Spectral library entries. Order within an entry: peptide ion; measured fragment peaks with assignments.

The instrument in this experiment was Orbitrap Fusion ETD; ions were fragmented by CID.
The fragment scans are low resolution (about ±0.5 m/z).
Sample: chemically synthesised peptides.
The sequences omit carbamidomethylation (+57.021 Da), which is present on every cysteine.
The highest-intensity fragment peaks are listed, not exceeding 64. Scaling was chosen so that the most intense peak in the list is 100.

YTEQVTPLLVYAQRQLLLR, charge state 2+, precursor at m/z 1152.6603
514.41 4 y4
642.49 8 y5
781.45 4
792.10 10 y13^2+
820.57 3
842.59 10 y14^2+
891.90 7
909.48 4
934.02 5
937.43 4
938.67 4
946.83 7
947.67 14
956.20 67 y16^2+
980.58 11 y8-17
981.60 3 y8-17 iso1
997.46 4
1003.53 4
1004.67 3
1020.63 9 y17^2+
1021.44 4
1045.51 4 b9
1071.32 4 y18^2+
1077.54 6
1088.55 8
1100.64 15
1101.68 5
1108.45 5
1109.40 5
1111.05 4
1112.22 6
1113.24 11
1119.70 5
1120.51 7
1121.82 13
1122.68 4
1124.24 8
1126.51 5
1130.79 100
1132.07 3
1134.67 21
1135.63 7
1143.72 46 parent-18^2+
1144.75 8
1199.63 6
1242.69 18 y10-17
1243.77 6 y10-17 iso1
1355.77 13 y11-17
1372.68 3
1426.83 3
1468.83 5
1522.90 15
1523.94 5
1540.90 6
1565.86 62 y13-17
1566.88 21 y13-17 iso1
1582.89 11 y13
1583.84 5 y13 iso1
1623.88 7
1662.80 5 b14
1666.92 27 y14-17
1667.94 12 y14-17 iso1
1683.94 4 y14
1766.01 5
Conf.: secure, 99%